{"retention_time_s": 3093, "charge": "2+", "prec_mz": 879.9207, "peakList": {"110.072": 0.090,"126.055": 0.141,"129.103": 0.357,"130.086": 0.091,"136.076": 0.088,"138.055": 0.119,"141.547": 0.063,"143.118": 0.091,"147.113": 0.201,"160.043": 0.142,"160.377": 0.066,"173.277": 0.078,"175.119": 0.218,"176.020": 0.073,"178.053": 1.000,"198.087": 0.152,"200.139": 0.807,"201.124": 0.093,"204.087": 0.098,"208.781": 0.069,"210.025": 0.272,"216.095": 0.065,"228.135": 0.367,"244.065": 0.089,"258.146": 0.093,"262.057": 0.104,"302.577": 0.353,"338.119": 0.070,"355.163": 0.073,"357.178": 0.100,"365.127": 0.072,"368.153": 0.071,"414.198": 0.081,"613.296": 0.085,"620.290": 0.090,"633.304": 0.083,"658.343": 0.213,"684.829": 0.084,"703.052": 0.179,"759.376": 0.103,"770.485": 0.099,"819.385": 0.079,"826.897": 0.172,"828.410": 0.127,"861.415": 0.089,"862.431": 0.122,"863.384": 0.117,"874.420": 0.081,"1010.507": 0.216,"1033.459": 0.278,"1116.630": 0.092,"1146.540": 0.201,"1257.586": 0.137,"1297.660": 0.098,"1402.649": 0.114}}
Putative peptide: (+57.02)-AVEGAQIC(+57.02)NTPDEAVK (prob. 65%)
Observed mass: 1757.827 Da
Labelled peaks: a2 = 200.139; b2 = 228.135; y1-H2O = 129.103; y9 = 1033.459; y6 = 658.343; y1 = 147.113; y10 = 1146.540; y11-NH3 = 1257.586; y13 = 1402.649; y7 = 759.376; b3 = 357.178; y1-NH3 = 130.086; b6 = 613.296; b4 = 414.198

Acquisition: Species: Tenebrio molitor. Conditions of this sample: material: ovary; time: 1 days post-eclosion. Enzyme used for proteolysis: trypsin. Data were collected with HCD fragmentation on Q Exactive HF.